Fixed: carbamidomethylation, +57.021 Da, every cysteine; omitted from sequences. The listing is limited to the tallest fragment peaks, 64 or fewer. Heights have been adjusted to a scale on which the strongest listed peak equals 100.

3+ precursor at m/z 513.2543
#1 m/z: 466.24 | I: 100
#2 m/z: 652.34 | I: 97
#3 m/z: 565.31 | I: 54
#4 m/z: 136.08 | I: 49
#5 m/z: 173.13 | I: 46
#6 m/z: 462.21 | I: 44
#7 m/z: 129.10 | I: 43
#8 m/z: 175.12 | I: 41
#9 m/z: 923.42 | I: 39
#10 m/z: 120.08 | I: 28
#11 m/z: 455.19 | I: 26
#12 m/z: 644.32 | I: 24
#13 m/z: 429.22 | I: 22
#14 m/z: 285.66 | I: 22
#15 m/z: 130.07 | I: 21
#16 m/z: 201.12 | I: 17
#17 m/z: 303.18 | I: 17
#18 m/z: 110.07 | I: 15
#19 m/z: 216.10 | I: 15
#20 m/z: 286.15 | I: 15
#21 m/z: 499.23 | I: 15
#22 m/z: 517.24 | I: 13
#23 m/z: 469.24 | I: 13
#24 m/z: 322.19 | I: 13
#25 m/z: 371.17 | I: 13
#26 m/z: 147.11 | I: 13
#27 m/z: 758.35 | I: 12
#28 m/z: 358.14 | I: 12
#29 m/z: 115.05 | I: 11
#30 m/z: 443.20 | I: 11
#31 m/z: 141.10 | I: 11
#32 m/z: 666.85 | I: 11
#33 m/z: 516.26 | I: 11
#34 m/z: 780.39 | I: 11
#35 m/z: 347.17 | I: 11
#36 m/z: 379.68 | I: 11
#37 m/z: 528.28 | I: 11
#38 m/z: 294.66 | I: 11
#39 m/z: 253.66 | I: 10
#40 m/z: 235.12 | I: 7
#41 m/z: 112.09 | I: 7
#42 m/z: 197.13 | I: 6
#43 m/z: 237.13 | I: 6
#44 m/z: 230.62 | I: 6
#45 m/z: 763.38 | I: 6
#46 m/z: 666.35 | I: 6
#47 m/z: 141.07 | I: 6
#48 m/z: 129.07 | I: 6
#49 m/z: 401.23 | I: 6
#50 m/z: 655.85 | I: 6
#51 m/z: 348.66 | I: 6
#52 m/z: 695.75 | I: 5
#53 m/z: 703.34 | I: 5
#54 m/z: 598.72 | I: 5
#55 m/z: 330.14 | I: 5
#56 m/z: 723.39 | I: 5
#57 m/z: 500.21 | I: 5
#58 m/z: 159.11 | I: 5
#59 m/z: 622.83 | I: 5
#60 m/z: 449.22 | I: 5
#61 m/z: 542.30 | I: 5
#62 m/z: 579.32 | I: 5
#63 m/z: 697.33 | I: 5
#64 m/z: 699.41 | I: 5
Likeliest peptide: K(gg)WSQNQSVYQR [high, 99%]
PTMs: a diglycine remnant of ubiquitin on K1; Precursor mass error: -1.5 ppm; Share of listed intensity explained: 49%; Backbone bonds with an ion: 9 of 10; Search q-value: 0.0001; From protein: RNA/RNP complex-1-interacting phosphatase (Dusp11, Q6NXK5); Precursor neutral mass: 1536.741 Da
Peak annotations: imm R-17 at 112.09 | imm Y at 136.08 | y1 at 175.12 | internal SQ at 216.10 | y2-17 at 286.15 | y2 at 303.18 | internal SQN at 330.14 | b5-17^2 at 371.17 | b5^2 at 379.68 | a2 at 401.23 | b2 at 429.22 | y3-17 at 449.22 | y3 at 466.24 | b3-17 at 499.23 | b3 at 516.26 | y4 at 565.31 | b4 at 644.32 | y5 at 652.34 | b5 at 758.35 | y6-17 at 763.38 | y6 at 780.39

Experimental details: The sample was taken from Mus musculus. Sample conditions: material: macrophages; treatment: lipopolysaccharide; extract: K-ε-GG ubiquitin remnant peptide enrichment. The peptides result from digestion with trypsin. Mass spectrometer Q Exactive, fragmentation HCD.